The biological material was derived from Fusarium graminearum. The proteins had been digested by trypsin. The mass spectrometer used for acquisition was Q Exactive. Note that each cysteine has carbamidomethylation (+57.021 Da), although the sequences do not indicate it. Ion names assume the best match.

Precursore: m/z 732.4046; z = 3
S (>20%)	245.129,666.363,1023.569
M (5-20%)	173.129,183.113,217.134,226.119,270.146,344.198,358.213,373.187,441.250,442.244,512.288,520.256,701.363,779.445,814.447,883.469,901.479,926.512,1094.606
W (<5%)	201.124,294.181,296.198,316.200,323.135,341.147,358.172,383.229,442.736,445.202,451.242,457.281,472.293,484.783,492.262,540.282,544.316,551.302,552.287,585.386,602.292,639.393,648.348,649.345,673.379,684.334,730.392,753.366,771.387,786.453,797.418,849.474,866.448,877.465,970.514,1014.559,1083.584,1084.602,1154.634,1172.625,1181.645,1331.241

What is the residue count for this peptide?
Peptide length = 19 residues.

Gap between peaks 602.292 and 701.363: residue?
The separation is 99.071, consistent with valine (V) at residue mass 99.068.

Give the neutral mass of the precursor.
Computed: 2194.192 Da. Method: (m/z − 1.00728) × 3.

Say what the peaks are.
294.181 y2 +FK | 441.250 y3 +F | 666.363 y5 +PQ | 779.445 y6 +I | 926.512 y7 +F | 1023.569 y8 +P | 512.288 y8++ | 1094.606 y9 +A | 1181.645 y10 +S | 358.172 b3 +DNK | 602.292 b5 +PF | 701.363 b6 +V | 814.447 b7 +L | 901.479 b8 +S | 451.242 b8++ | 1014.559 b9 +L | 551.302 b10++ +S | 1172.625 b11 +A | 552.287 y4-NH3 | 341.147 b3-NH3 | 684.334 b6-NH3 | 797.418 b7-NH3 | 883.469 b8-H2O | 1083.584 b10-H2O | 786.453 a7 | 173.129 int(LS-CO) | 183.113 int(LS-H2O) | 201.124 int(LS) | 217.134 int(PF-CO) | 226.119 int(PQ) | 245.129 int(PF) | 344.198 int(PFV) | 358.213 int(PFI) | 373.187 int(PQF) | 457.281 int(PFVL) | 472.293 int(KPFV) | 520.256 int(PQFF) | 544.316 int(PFVLS) | 730.392 int(PFIPQF)

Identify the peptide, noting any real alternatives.
DNKPFVLSLSAPFIPQFFK (prob. 0.99)

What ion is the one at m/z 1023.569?
For m/z 1023.569, the assignment is y8: the last 8 residues (PFIPQFFK), charge 1+.

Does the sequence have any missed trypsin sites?
There are none.